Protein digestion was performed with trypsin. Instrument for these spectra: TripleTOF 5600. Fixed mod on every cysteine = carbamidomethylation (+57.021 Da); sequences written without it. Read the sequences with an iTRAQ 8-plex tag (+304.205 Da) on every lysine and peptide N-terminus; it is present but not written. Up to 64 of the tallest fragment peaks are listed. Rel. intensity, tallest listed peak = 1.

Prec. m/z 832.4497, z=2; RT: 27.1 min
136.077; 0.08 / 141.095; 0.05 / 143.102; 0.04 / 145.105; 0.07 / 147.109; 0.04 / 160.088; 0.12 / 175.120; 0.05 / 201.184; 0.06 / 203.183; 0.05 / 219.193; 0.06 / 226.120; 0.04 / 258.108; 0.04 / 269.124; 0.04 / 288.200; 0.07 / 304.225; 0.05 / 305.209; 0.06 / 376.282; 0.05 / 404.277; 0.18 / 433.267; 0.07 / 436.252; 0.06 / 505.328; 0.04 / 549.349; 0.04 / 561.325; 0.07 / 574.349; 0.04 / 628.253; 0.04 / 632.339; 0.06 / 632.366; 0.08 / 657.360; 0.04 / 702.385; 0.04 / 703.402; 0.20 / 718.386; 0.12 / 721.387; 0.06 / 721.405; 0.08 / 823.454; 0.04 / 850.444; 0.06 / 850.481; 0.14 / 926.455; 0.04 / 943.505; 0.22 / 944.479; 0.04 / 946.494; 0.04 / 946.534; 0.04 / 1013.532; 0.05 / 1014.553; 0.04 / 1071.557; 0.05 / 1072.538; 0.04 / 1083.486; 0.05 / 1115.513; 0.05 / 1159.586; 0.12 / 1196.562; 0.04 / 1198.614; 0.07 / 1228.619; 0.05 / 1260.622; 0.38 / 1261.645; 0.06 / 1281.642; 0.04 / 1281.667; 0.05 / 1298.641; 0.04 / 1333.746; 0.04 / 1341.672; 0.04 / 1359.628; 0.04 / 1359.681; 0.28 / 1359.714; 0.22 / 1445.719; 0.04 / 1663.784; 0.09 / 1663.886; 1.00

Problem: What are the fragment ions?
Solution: y1 = 175.12, y6 = 718.39, y8 = 943.51, y9 = 1072.54, y10 = 1159.59, y11 = 1260.62, b1 = 404.28, b2 = 505.33, b4 = 721.41, y8-NH3 = 926.46, b3-H2O = 574.35, b4-H2O = 703.40, a1 = 376.28, precursor-H2O 2+ = 823.45, precursor = 1663.89

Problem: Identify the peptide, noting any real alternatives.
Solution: VTSEPQPGFLER, probability 99%

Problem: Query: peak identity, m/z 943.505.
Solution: m/z 943.505 corresponds to y8, i.e. the last 8 residues (PQPGFLER), charge 1+.

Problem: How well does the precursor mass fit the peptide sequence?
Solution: Theoretical m/z 832.4515; mass error -2.1 ppm.